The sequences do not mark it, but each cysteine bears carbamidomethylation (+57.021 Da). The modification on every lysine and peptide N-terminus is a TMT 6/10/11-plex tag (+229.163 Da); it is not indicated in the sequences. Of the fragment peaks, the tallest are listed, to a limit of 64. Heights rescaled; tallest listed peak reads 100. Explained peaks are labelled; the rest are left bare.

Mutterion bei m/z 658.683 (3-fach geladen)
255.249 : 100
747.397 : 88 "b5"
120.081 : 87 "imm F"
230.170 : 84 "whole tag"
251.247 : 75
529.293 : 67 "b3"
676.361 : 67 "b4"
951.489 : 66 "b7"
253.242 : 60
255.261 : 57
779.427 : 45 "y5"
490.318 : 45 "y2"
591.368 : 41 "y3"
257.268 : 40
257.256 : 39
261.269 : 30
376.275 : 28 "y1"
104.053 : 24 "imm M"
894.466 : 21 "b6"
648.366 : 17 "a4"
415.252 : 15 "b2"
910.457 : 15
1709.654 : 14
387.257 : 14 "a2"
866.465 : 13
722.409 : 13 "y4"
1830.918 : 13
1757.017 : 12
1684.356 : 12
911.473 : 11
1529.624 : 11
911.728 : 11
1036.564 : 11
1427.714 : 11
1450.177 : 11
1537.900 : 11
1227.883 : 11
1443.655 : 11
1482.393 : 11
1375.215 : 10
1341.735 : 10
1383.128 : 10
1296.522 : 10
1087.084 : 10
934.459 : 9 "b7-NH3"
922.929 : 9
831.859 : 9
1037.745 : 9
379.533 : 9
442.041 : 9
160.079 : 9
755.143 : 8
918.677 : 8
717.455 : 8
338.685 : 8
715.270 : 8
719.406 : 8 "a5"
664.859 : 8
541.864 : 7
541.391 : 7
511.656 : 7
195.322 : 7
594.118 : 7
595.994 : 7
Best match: GQNFAFGIMGMTNK [almost certain, 99%]
Modifications: only the fixed ones
Share of listed intensity explained: 48%
Precursor neutral mass: 1973.027 Da
Order not shown by the fragments: G1-Q2, I8-M9

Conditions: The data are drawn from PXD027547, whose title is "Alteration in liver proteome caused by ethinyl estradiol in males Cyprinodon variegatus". Sample species: Cyprinodon variegatus. Sample conditions: run type: fraction series; material: liver; sex: male; TMT mix: 5 ethinyl estradiol 100 ng/L pools and 5 solvent control (DMSO) pools; time: 7 days exposure. The proteins were cleaved with trypsin. The mass spectrometer used for acquisition was LTQ Orbitrap Elite.